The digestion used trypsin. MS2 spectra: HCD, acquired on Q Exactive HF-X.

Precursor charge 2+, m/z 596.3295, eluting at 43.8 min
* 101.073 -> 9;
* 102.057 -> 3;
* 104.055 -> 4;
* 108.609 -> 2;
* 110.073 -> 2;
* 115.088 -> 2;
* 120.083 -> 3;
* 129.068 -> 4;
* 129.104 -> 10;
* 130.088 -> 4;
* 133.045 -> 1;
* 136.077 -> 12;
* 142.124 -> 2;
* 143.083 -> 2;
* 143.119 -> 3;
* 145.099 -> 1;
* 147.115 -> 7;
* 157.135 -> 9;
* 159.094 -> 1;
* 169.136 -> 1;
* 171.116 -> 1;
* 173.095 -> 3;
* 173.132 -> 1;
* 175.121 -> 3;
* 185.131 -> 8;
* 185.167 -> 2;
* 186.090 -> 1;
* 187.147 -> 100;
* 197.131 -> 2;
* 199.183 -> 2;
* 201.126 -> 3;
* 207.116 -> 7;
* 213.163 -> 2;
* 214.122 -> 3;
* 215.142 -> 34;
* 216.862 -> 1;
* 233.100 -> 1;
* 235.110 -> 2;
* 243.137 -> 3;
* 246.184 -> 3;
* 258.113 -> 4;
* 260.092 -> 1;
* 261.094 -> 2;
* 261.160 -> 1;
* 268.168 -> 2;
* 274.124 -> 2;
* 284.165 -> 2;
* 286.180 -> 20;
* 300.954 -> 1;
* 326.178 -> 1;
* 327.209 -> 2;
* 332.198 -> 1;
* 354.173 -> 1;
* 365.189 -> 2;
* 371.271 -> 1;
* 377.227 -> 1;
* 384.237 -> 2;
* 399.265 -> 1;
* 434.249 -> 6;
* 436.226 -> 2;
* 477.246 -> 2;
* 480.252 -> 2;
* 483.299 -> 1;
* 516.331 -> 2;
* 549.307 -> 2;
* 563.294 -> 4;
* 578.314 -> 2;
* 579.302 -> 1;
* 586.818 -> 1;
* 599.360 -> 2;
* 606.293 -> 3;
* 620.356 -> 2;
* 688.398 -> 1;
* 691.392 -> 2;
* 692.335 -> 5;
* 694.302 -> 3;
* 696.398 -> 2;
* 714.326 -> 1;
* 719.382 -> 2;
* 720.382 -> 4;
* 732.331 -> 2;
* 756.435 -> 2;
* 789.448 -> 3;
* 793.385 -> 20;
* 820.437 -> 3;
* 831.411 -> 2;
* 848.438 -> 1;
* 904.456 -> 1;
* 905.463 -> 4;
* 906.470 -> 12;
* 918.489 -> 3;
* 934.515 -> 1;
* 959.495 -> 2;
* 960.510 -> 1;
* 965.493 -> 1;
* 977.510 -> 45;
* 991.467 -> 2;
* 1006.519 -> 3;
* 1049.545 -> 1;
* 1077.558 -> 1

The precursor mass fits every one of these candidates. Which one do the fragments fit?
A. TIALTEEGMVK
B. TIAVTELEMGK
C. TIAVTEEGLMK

Select A (TIALTEEGMVK). The b and y ions that match come to 12 for A, 5 for B and 5 for C.

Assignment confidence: 99%
Matched peaks: 102.057 (E immonium), 104.055 (M immonium), 129.104 (y1-H2O), 130.088 (y1-NH3), 147.115 (y1), 157.135 (int(IA-CO)), 185.131 (int(IA)), 187.147 (a2), 197.131 (b2-H2O), 215.142 (b2), 246.184 (y2), 268.168 (b3-H2O), 286.180 (b3), 371.271 (a4), 377.227 (y3), 399.265 (b4), 434.249 (y4), 480.252 (y9-H2O 2+), 563.294 (y5), 692.335 (y6), 793.385 (y7), 906.470 (y8), 959.495 (y9-H2O), 977.510 (y9)
Likely interfering peptide: AAMETAEELVK, charge 2, m/z 596.31; its peaks: 143.083 (b2), 274.124 (b3), 688.398 (y6), 789.448 (y7), 918.489 (y8)